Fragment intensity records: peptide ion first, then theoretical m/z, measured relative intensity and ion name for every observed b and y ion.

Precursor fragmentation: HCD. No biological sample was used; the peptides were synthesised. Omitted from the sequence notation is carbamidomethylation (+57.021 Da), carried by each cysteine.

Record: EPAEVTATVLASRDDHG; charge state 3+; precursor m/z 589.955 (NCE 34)
213.098 : 23 [y2]
227.103 : 6 [b2]
298.140 : 8 [b3]
328.125 : 16 [y3]
435.707 : 20 [y8^2]
485.241 : 16 [y9^2]
535.765 : 46 [y10^2]
571.283 : 50 [y11^2]
621.807 : 90 [y12^2]
671.341 : 45 [y13^2]
686.285 : 29 [y6]
735.863 : 15 [y14^2]
757.322 : 75 [y7]
771.381 : 14 [y15^2]
870.406 : 100 [y8]
969.475 : 39 [y9]
1070.522 : 38 [y10]
1141.560 : 16 [y11]
1242.607 : 10 [y12]

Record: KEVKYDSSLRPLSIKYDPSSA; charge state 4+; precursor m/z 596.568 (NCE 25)
177.087 : 65 [y2]
264.119 : 2 [y3]
357.213 : 5 [b3]
361.172 : 30 [y4]
382.203 : 16 [b6^2]
485.308 : 5 [b4]
579.300 : 5 [y16^3]
582.337 : 5 [b15^3]
589.309 : 5 [y11^2]
603.828 : 5 [b10^2]
636.691 : 5 [b16^3]
675.033 : 67 [b17^3]
707.384 : 7 [b18^3]
708.896 : 2 [b12^2]
709.376 : 9 [y19^3]
723.901 : 5 [y13^2]
736.395 : 100 [b19^3]
752.390 : 23 [y20^3]
763.398 : 2 [b6]
765.406 : 47 [b20^3]
767.417 : 5 [y14^2]
808.954 : 14 [b14^2]
810.933 : 19 [y15^2]
868.447 : 7 [y16^2]
949.978 : 5 [y17^2]

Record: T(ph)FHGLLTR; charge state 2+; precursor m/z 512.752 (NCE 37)
175.119 : 17 [y1]
276.167 : 3 [y2]
348.711 : 39 [y6^2]
389.251 : 6 [y3]
422.245 : 2 [y7^2]
502.335 : 9 [y4]
559.356 : 100 [y5]
696.415 : 18 [y6]
843.484 : 7 [y7]

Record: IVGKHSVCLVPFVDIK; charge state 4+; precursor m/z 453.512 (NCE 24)
147.113 : 4 [y1]
213.160 : 14 [b2]
260.197 : 22 [y2]
294.494 : 2 [b8^3]
332.188 : 2 [b9^3]
359.710 : 40 [y6^2]
365.211 : 1 [b10^3]
375.224 : 7 [y3]
441.237 : 33 [b8^2]
474.292 : 15 [y4]
497.779 : 100 [b9^2]
547.313 : 34 [b10^2]
595.839 : 4 [b11^2]
621.361 : 11 [y5]
622.367 : 4 [b6]
669.374 : 4 [b12^2]
718.413 : 91 [y6]
721.436 : 1 [b7]
881.466 : 9 [b8]

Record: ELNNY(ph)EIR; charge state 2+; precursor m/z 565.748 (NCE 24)
175.119 : 54 [y1]
243.134 : 20 [b2]
288.203 : 31 [y2]
357.177 : 4 [b3]
387.663 : 11 [y5^2]
417.246 : 40 [y3]
444.684 : 100 [y6^2]
471.220 : 2 [b4]
501.226 : 18 [y7^2]
660.275 : 70 [y4]
714.249 : 3 [b5]
774.318 : 67 [y5]
843.292 : 2 [b6]
888.361 : 94 [y6]

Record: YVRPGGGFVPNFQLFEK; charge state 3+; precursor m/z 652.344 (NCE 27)
147.113 : 3 [y1]
263.139 : 1 [b2]
276.155 : 2 [y2]
417.716 : 16 [b8^2]
419.240 : 3 [b3]
423.224 : 5 [y3]
467.251 : 16 [b9^2]
511.769 : 100 [y8^2]
536.308 : 6 [y4]
561.303 : 4 [y9^2]
646.333 : 2 [b12^2]
664.366 : 4 [y5]
687.357 : 11 [b7]
811.435 : 11 [y6]
834.426 : 75 [b8]
846.946 : 2 [y15^2]
925.478 : 11 [y7]
933.494 : 48 [b9]
1022.531 : 76 [y8]

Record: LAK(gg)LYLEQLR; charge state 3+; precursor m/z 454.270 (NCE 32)
175.119 : 22 [y1]
185.128 : 9 [b2]
273.156 : 3 [y4^2]
288.203 : 13 [y2]
329.698 : 5 [y5^2]
416.262 : 43 [y3]
427.266 : 15 [b3]
540.350 : 11 [b4]
545.304 : 100 [y4]
588.840 : 2 [y8^2]
624.359 : 2 [y9^2]
658.388 : 48 [y5]
703.414 : 19 [b5]
816.498 : 3 [b6]
821.452 : 22 [y6]
934.536 : 10 [y7]

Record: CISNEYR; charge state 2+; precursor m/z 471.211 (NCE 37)
175.119 : 25 [y1]
274.122 : 4 [b2]
338.182 : 18 [y2]
361.154 : 2 [b3]
467.225 : 6 [y3]
581.268 : 12 [y4]
668.300 : 100 [y5]
781.384 : 10 [y6]

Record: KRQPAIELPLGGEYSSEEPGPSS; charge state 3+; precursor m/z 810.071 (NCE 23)
106.050 : 1 [y1]
290.135 : 16 [y3]
347.156 : 4 [y4]
347.722 : 2 [b6^2]
412.243 : 4 [b7^2]
444.209 : 69 [y5]
468.785 : 13 [b8^2]
517.311 : 3 [b9^2]
573.251 : 2 [y6]
573.853 : 6 [b10^2]
602.364 : 2 [b11^2]
695.396 : 3 [b13^2]
776.928 : 3 [b14^2]
820.444 : 2 [b15^2]
823.478 : 1 [b7]
863.960 : 2 [b16^2]
928.481 : 8 [b17^2]
936.562 : 3 [b8]
993.002 : 100 [b18^2]
1041.529 : 4 [b19^2]
1070.039 : 23 [b20^2]
1162.082 : 2 [b22^2]

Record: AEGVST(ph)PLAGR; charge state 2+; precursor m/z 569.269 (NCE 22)
175.119 : 9 [y1]
201.087 : 29 [b2]
232.140 : 11 [y2]
258.108 : 18 [b3]
303.178 : 10 [y3]
357.177 : 43 [b4]
391.184 : 6 [y7^2]
440.718 : 5 [y8^2]
444.209 : 9 [b5]
469.229 : 55 [y9^2]
513.314 : 44 [y5]
533.750 : 11 [y10^2]
625.223 : 5 [b6]
694.328 : 13 [y6]
781.360 : 100 [y7]
835.360 : 3 [b8]
880.429 : 5 [y8]
937.450 : 47 [y9]

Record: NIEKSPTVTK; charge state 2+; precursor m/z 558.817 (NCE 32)
147.113 : 23 [y1]
228.134 : 49 [b2]
248.160 : 42 [y2]
347.229 : 5 [y3]
357.177 : 22 [b3]
380.732 : 4 [y7^2]
385.706 : 1 [b7^2]
445.253 : 14 [y8^2]
448.277 : 2 [y4]
485.272 : 3 [b4]
485.764 : 2 [b9^2]
501.795 : 23 [y9^2]
545.329 : 32 [y5]
572.304 : 9 [b5]
632.361 : 59 [y6]
760.456 : 51 [y7]
770.404 : 6 [b7]
869.473 : 9 [b8]
889.499 : 100 [y8]
970.520 : 5 [b9]
1002.583 : 2 [y9]

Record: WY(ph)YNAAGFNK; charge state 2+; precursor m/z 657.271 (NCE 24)
147.113 : 17 [y1]
261.156 : 22 [y2]
408.224 : 8 [y3]
430.116 : 77 [b2]
465.246 : 35 [y4]
536.283 : 31 [y5]
593.180 : 18 [b3]
607.320 : 23 [y6]
707.223 : 11 [b4]
721.363 : 34 [y7]
778.260 : 16 [b5]
849.297 : 12 [b6]
884.426 : 100 [y8]
906.318 : 6 [b7]
1053.387 : 7 [b8]
1127.456 : 42 [y9]
1167.430 : 5 [b9]

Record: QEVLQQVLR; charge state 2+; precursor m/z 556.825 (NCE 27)
175.119 : 22 [y1]
258.108 : 32 [b2]
288.203 : 22 [y2]
322.198 : 7 [y5^2]
357.177 : 20 [b3]
378.740 : 20 [y6^2]
387.271 : 20 [y3]
428.274 : 8 [y7^2]
470.261 : 6 [b4]
515.330 : 69 [y4]
598.320 : 2 [b5]
643.389 : 100 [y5]
756.473 : 79 [y6]
855.541 : 71 [y7]
984.584 : 8 [y8]